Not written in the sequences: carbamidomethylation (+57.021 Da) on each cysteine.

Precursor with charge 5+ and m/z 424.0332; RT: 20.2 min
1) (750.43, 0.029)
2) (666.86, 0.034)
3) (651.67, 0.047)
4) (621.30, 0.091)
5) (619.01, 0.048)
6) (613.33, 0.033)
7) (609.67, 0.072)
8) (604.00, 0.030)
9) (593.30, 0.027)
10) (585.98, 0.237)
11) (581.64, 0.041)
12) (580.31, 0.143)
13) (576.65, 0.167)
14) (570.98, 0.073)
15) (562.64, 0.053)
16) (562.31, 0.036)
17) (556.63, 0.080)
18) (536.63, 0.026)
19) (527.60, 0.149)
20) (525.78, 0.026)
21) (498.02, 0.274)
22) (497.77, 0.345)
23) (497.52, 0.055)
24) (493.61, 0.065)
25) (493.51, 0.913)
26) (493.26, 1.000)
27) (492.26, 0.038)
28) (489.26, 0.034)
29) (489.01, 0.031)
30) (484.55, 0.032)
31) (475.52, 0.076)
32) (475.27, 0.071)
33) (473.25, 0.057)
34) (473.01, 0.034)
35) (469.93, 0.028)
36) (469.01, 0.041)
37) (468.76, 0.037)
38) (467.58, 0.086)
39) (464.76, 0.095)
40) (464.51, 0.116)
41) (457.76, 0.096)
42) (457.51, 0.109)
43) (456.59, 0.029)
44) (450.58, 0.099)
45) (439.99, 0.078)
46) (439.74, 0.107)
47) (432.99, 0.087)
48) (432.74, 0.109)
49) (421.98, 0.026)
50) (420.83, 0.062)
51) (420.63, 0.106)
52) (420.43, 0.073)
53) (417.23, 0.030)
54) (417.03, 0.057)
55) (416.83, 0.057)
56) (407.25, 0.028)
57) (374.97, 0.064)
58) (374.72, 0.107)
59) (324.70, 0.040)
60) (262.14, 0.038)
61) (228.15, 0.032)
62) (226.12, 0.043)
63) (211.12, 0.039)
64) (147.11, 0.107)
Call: ARYTEAERARGRPLGAVDK
Match confidence: 90%
Modified residues: none
Chemical formula: C89H150N32O28
Calculated monoisotopic mass: 2115.1297 Da
Mass error: -0.1 ppm
Cleavages seen: 9 of 18
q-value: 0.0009
Residues whose order the peaks leave open: A1-R2, Y3-T4, A6-R12, P13-L14
Marked peaks:
147.11 → y1
211.12 → b2-NH3
228.15 → b2
262.14 → y2
420.43 → parent-H2O(5+)
420.63 → parent-NH3(5+)
420.83 → parent-NH3(5+) M+1
473.25 → b12(3+)
489.26 → y5
492.26 → b4
562.31 → b15(3+)
562.64 → b15(3+) M+1
585.98 → b16(3+)
593.30 → a5
619.01 → b17(3+)
621.30 → b5

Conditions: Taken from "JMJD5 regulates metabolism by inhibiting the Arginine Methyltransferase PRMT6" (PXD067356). Species listed for the study: Homo sapiens and Mus musculus. Experimental condition: genotype: JMJD5 catalytically dead mutant. Proteins were cut into peptides with trypsin. Fragmentation: HCD; instrument: Orbitrap Fusion Lumos.